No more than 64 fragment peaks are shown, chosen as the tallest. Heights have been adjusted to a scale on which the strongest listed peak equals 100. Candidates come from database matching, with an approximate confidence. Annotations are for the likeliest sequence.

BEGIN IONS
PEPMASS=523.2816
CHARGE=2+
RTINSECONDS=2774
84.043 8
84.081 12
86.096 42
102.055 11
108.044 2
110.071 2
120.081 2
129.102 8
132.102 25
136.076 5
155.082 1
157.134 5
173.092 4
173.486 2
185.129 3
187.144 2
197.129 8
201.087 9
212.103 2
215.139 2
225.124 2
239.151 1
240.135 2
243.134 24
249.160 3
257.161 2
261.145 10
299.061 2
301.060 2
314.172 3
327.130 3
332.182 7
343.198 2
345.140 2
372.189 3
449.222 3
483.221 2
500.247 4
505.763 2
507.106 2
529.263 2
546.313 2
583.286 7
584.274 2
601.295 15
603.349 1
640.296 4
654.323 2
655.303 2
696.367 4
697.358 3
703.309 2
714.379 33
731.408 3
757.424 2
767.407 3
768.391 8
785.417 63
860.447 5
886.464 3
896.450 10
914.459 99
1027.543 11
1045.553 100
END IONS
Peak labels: imm E-18 at 84.043; imm K-17 at 84.081; imm L/I at 86.096; imm E at 102.055; y1 at 132.102; internal-LA-28 at 157.134; internal-AE-28 at 173.092; internal-LA at 185.129; internal-TL-28 at 187.144; internal-TL-18 at 197.129; internal-AE at 201.087; internal-TL at 215.139; b2-18 at 239.151; b2-17 at 240.135; y2-18 at 243.134; b2 at 257.161; y2 at 261.145; y3-18 at 314.172; internal-DQT-18 at 327.130; y3 at 332.182; internal-QTL at 343.198; internal-DQT at 345.140; b3 at 372.189; b8-17^2+ at 449.222; b4-17 at 483.221; b4 at 500.247; y5 at 546.313; b5-18 at 583.286; b5-17 at 584.274; b5 at 601.295; b6-18 at 696.367; b6-17 at 697.358; b6 at 714.379; a7 at 757.424; b7-18 at 767.407; b7-17 at 768.391; b7 at 785.417; a8 at 886.464; b8-18 at 896.450; b8 at 914.459; parent at 1045.553
Best match: KQDQTLAEL
Estimated probability: 99%
Error: +3.4 ppm; Share of listed intensity explained: 89%; Bonds covered: 7 of 8; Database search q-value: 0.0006; Protein match: Kinesin-like protein KIF20A (KIF20A, O95235); Observed mass: 1044.549 Da

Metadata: The origin of the sample is Homo sapiens. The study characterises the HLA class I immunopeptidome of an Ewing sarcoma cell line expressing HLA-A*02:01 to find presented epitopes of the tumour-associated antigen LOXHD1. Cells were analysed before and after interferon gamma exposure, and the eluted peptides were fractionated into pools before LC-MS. Measurement was carried out with no protease digestion. Instrument = Orbitrap Fusion.